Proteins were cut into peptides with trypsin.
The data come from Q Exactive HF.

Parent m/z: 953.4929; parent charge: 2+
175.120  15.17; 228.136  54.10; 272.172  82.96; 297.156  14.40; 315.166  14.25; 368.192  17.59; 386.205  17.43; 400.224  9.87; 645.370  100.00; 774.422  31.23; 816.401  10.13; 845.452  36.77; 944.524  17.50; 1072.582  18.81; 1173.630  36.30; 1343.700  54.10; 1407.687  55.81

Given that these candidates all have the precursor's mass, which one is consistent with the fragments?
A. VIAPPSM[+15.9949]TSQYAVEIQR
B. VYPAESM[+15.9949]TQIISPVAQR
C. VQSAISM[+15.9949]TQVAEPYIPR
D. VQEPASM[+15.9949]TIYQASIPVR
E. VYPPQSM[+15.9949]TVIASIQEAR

Result: C, VQSAISM[+15.9949]TQVAEPYIPR. Matching the b and y ions to the spectrum gives 1 for A, 1 for B, 12 for C, 2 for D and 2 for E.

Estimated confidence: secure
Explained peaks:
| m/z | ion |
|---|---|
| 175.120 | y(1) |
| 228.136 | b(2) |
| 272.172 | y(2) |
| 297.156 | b(3)-H2O |
| 315.166 | b(3) |
| 368.192 | b(4)-H2O |
| 386.205 | b(4) |
| 645.370 | y(5) |
| 774.422 | y(6) |
| 816.401 | b(8)-H2O |
| 845.452 | y(7) |
| 944.524 | y(8) |
| 1072.582 | y(9) |
| 1173.630 | y(10) |
| 1343.700 | y(12)-CH4SO |
| 1407.687 | y(12) |